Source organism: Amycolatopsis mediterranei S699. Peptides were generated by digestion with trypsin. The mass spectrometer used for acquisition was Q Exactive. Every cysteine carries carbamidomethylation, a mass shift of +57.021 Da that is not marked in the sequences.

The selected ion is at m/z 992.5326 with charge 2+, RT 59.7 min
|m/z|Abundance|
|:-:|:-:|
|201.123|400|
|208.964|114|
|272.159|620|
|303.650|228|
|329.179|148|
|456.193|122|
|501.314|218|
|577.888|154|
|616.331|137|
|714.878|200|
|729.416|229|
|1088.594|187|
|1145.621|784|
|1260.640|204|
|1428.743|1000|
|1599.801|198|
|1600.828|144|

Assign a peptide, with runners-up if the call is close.
SLAIGNPADGPYVLDIVNR - high, 99%

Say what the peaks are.
y4 at 501.314, y5 at 616.331, y6 at 729.416, y9 at 1088.594, y10 at 1145.621, y11 at 1260.640, y13 at 1428.743, y13++ at 714.878, y15 at 1599.801, b2 at 201.123, b3 at 272.159

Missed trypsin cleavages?
No missed sites.

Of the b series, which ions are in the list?
b2 and b3.